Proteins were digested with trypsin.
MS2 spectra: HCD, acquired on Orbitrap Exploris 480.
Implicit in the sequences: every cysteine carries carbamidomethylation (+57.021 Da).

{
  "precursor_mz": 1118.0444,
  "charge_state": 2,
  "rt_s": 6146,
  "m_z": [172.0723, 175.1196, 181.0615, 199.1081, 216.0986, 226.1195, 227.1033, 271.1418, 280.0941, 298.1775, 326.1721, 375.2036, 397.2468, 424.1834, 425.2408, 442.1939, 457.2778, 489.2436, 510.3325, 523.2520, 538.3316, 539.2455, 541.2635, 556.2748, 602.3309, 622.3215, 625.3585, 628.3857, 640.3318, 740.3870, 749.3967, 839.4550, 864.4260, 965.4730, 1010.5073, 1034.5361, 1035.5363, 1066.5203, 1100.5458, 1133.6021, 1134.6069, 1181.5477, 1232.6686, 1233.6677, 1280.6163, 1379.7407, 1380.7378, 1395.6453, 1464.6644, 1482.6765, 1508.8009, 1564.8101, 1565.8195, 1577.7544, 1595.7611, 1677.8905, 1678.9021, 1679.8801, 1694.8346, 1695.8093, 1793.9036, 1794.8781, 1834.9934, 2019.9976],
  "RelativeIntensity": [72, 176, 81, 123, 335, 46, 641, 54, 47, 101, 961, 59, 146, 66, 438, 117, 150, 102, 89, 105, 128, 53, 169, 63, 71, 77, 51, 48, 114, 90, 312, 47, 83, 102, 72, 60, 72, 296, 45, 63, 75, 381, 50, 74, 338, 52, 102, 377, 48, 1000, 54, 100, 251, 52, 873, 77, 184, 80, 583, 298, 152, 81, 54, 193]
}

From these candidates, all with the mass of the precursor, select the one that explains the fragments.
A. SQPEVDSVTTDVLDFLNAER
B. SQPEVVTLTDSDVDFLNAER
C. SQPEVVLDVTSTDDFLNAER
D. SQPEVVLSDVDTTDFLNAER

D
Count of matched b and y ions: 13 for A, 15 for B, 16 for C and 21 for D.

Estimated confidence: secure, 99%
Marked peaks: y1+ = 175.1196; int(PE-CO) = 199.1081; b2+ = 216.0986; int(QP) = 226.1195; int(PE) = 227.1033; int(PEV) = 326.1721; y3+ = 375.2036; b4-H2O+ = 424.1834; int(PEVV) = 425.2408; b4+ = 442.1939; y4+ = 489.2436; b5-H2O+ = 523.2520; b5+ = 541.2635; y5+ = 602.3309; b6-H2O+ = 622.3215; int(PEVVLS) = 625.3585; b6+ = 640.3318; y6+ = 749.3967; y7+ = 864.4260; y8+ = 965.4730; y18++ = 1010.5073; y9+ = 1066.5203; y10+ = 1181.5477; y11+ = 1280.6163; y12+ = 1395.6453; y13-H2O+ = 1464.6644; y13+ = 1482.6765; y14-H2O+ = 1577.7544; y14+ = 1595.7611; y15+ = 1694.8346; y16+ = 1793.9036; y18+ = 2019.9976
Probably mixed in: GNVEGVLGQFVVQYDVERPK, 2+, precursor 1117.09. Ions: b2+ = 172.0723; b3+ = 271.1418; b6+ = 556.2748; y8+ = 1034.5361; y9+ = 1133.6021; y10+ = 1232.6686; y11+ = 1379.7407; y13+ = 1564.8101